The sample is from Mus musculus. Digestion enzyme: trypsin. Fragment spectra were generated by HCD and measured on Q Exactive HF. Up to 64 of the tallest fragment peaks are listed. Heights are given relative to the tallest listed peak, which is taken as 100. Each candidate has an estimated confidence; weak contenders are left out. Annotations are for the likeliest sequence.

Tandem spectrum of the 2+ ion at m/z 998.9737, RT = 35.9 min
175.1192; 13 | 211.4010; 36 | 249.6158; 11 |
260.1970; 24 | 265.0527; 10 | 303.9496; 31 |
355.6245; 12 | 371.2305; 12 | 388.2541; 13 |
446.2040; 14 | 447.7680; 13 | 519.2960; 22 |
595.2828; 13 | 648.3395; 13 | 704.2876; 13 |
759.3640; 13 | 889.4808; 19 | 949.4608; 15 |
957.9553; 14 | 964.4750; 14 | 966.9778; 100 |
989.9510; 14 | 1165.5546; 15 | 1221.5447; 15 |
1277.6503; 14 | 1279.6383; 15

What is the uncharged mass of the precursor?
1995.933 Da, calculated as (m/z − 1.00728) × 2.

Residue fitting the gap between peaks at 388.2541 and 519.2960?
It works out to 131.0419, which fits methionine (M) (residue mass 131.0405).

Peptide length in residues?
16 residues long.

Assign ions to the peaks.
y2+ +LK 260.20
y3+ +Q 388.25
y4+ +M 519.30
y5+ +E 648.34
y7+ +LQ 889.48
y9+ +M[Oxidation]E 1165.55
b4+ 446.20
b6+ +EE 704.29
b10+ 1221.54
y3-NH3+ 371.23
y6-NH3+ 759.36
prec-H2O++ 989.95

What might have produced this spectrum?
AMKDEEKM[Oxidation]ELQEMQLK
Reliability: 0.98
Other contenders: n/a